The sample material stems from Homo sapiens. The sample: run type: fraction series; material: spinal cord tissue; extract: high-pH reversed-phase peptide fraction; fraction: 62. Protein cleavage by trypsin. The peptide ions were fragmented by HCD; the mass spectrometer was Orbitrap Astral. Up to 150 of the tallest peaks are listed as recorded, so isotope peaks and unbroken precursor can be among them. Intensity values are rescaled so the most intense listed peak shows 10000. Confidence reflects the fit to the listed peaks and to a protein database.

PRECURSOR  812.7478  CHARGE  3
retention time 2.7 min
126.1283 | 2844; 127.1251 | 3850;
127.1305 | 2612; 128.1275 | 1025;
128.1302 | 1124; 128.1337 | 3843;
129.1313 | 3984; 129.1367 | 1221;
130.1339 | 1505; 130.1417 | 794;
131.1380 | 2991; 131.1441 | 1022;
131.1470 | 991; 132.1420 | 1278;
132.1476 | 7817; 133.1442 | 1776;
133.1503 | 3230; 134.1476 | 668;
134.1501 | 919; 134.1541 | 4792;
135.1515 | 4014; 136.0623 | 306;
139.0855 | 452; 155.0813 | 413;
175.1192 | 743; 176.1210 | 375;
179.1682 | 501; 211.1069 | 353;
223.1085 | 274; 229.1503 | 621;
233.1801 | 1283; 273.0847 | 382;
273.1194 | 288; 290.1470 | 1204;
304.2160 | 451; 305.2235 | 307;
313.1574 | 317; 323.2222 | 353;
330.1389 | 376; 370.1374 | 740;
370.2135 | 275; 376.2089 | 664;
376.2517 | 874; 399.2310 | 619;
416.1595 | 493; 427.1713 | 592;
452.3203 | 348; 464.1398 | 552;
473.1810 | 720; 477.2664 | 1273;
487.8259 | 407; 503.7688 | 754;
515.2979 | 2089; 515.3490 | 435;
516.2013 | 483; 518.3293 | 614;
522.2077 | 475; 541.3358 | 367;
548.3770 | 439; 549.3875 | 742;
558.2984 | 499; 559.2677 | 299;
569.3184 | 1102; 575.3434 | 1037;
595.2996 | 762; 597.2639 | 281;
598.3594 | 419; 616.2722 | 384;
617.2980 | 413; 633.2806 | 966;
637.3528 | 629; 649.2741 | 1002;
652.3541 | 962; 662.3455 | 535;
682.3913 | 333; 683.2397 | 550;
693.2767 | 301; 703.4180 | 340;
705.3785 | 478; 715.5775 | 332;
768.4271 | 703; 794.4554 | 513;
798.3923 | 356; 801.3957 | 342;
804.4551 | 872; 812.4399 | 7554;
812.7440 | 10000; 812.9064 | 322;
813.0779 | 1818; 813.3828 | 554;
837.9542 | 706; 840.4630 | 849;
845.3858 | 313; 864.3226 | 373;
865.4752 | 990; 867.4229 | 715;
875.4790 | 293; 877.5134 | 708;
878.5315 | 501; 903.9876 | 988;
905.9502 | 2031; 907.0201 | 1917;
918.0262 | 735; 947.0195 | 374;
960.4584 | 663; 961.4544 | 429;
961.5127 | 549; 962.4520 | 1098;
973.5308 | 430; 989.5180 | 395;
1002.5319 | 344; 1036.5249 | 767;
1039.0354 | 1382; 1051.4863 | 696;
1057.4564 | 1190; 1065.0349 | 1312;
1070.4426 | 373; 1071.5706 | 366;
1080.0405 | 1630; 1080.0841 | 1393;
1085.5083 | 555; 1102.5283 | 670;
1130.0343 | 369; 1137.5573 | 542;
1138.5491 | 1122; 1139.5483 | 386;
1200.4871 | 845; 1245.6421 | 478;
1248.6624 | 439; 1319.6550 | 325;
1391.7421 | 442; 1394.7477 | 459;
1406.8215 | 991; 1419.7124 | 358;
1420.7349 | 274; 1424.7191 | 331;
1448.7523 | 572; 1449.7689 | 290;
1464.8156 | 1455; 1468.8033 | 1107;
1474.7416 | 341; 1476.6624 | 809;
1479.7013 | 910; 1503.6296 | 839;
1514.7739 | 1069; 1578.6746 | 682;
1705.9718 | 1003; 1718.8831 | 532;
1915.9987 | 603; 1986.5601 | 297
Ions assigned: 175.1192 y1; 290.1470 y2; 633.2806 y5; 1200.4871 y10; 867.4229 y12^2+; 376.2517 b1; 575.3434 b3; 804.4551 b5; 837.9542 b10^2+; 273.1194 y2-NH3; 516.2013 y4-H2O; 682.3913 b8-NH3^2+; 126.1283 reporter ion; 127.1251 reporter ion; 127.1305 reporter ion; 128.1275 reporter ion; 128.1302 reporter ion; 128.1337 reporter ion; 129.1313 reporter ion; 129.1367 reporter ion; 130.1339 reporter ion; 130.1417 reporter ion; 131.1380 reporter ion; 131.1441 reporter ion; 131.1470 reporter ion; 132.1420 reporter ion; 132.1476 reporter ion; 133.1442 reporter ion; 133.1503 reporter ion; 134.1476 reporter ion; 134.1501 reporter ion; 134.1541 reporter ion; 135.1515 reporter ion
Interpretation: (tmtpro)-AAQQTK(tmtpro)GSYMEVEDN(deam)R [strong, 85%]
Mods: a TMTpro tag on the N-terminus, a TMTpro tag on K6 and deamidation on N15
Calculated mass: 2435.2248 Da
Error: -1.3 ppm
Share of listed intensity explained: 40%
Organism: Homo sapiens
Neutral mass: 2435.222 Da